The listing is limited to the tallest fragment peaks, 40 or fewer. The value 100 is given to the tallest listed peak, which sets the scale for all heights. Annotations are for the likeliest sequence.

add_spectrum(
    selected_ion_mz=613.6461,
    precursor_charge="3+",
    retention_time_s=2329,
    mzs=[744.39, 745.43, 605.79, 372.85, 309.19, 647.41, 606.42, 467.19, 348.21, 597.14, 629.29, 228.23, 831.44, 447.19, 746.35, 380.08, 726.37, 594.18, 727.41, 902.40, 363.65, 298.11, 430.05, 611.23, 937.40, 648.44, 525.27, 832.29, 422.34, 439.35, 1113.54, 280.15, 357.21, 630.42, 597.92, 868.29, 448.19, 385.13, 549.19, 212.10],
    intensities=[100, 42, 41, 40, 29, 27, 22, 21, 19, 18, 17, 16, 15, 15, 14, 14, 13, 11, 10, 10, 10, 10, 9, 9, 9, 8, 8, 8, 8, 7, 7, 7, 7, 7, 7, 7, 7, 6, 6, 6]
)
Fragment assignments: 348.21 y3 +NSK, 447.19 y4 +V, 647.41 y6 +SI, 744.39 y7 +P, 372.85 y7++, 831.44 y8 +S, 902.40 y9 +A, 1113.54 y11 +PN, 605.79 y12++ +P, 228.23 b2 +LN, 357.21 b3 +E, 629.29 b6 +NAS, 726.37 b7 +P, 937.40 b9 +PN, 525.27 b5-NH3, 611.23 b6-H2O, 648.44 y6 iso1, 745.43 y7 iso1, 832.29 y8 iso1
Putative peptide: LNENASPPNASPSIVNSK (99%)
PTMs: none
Molecular formula: C77H127N23O29
Mass error: -0.3 ppm
Matched intensity: 64%
Cleavages seen: 10 of 17
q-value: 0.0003
Observed mass: 1837.916 Da
Cleavage: one end was not made by the enzyme
Stretches of unproven order: L1-N2, N4-S6, P8-N9, S13-I14, N16-K18

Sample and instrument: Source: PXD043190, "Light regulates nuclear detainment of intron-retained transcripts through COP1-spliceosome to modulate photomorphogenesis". Species sampled: Arabidopsis thaliana. The sample: genotype: DCS5 overexpression (YFP tag); treatment: immunoprecipitation bait DCS5 (YFP tag). Protein digestion was performed with trypsin. Fragmentation: HCD; instrument: Orbitrap Fusion. Fragment m/z values are accurate only to about 0.5.